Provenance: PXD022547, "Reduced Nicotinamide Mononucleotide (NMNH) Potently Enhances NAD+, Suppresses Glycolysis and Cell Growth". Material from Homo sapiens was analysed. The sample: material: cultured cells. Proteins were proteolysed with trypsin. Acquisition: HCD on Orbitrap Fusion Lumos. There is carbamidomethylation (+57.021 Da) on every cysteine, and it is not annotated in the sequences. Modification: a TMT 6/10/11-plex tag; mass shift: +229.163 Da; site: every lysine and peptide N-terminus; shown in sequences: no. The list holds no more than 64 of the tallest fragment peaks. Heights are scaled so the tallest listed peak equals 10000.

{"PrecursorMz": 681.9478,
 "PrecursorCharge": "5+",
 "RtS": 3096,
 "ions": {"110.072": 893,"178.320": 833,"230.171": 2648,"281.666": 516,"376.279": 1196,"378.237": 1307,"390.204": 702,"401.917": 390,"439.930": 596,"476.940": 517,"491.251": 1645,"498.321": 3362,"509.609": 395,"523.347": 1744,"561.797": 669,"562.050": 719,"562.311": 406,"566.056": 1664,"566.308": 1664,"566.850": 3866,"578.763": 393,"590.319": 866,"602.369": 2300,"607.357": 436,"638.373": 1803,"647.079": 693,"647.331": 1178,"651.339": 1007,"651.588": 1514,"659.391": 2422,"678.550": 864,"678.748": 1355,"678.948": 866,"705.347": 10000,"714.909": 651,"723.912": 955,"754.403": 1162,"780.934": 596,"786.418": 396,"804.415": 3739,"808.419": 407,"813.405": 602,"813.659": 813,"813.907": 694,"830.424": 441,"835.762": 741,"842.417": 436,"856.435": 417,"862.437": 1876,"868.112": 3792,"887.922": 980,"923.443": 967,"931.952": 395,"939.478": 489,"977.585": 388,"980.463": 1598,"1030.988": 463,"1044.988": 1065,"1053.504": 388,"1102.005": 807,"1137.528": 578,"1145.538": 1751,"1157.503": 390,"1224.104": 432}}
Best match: CTVDVPEDLREACANENAHKDFK
Certainty: high
Molecular formula: C136[13C]12H236N37[15N]3O47S2
Precursor mass error: -1.0 ppm
Bond coverage: 17 of 22
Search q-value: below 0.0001
Precursor neutral mass: 3404.703 Da
Order not fixed by the main ion series: E7-D8, L9-C13
Labelled peaks: [(110.072, "immonium H"), (230.171, "intact tag"), (376.279, "y1+"), (378.237, "y5+++"), (390.204, "b1+"), (401.917, "y6+++"), (439.930, "y7+++"), (491.251, "b2+"), (498.321, "y4++"), (523.347, "y2+"), (566.850, "y5++"), (590.319, "b3+"), (602.369, "y6++"), (638.373, "y3+"), (659.391, "y7++"), (678.550, "precursor-NH3^5"), (678.748, "precursor-NH3^5 isotope"), (678.948, "precursor-NH3^5 2nd isotope"), (705.347, "b4+"), (714.909, "y8-H2O++"), (723.912, "y8++"), (754.403, "y15+++"), (780.934, "y9++"), (804.415, "b5+"), (835.762, "y17+++"), (868.112, "y18+++"), (887.922, "b13++"), (923.443, "b14++"), (939.478, "y20+++"), (980.463, "b15++"), (1044.988, "b16++"), (1102.005, "b17++"), (1137.528, "b18++"), (1145.538, "b8+")]